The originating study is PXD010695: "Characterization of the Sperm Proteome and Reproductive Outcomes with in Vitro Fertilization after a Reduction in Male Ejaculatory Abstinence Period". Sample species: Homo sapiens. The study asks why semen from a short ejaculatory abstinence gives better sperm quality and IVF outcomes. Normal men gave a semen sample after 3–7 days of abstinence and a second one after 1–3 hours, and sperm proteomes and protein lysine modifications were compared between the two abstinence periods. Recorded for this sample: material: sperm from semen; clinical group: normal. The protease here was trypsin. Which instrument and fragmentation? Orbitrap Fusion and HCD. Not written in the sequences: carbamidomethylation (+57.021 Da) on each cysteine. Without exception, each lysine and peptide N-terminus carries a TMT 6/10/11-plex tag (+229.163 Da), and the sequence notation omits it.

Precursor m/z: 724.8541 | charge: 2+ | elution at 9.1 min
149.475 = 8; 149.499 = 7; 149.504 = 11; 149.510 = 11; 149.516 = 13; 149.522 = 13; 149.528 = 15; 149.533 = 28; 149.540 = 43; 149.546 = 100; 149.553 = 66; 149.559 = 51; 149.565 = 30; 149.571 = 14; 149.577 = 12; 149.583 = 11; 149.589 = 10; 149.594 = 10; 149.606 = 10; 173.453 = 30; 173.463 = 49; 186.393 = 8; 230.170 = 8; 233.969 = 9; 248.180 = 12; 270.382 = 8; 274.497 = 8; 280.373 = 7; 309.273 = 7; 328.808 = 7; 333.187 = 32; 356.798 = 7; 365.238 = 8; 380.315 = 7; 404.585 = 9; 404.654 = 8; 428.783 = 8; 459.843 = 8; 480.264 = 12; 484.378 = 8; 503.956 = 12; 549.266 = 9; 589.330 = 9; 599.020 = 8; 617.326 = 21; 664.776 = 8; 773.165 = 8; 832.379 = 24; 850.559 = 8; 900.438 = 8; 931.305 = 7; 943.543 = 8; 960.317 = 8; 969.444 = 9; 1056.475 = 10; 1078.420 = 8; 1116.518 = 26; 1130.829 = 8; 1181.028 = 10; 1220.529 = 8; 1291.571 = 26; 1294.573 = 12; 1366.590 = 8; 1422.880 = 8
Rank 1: YSHPGETDGTR (near certain)
Modifications: only the fixed ones
Error: +2.9 ppm
Share of listed intensity explained: 18%
Bonds covered: 5 of 10
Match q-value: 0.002
Protein's organism: Homo sapiens
Order taken from the database: P4-E6, T7-D8, G9-R11
Peak assignments: 333.187: y3; 549.266: y5; 832.379: y8; 969.444: y9; 1056.475: y10; 480.264: b2; 617.326: b3; 900.438: b6; 1116.518: b8; 365.238: a1; 589.330: a3; 230.170: tag ion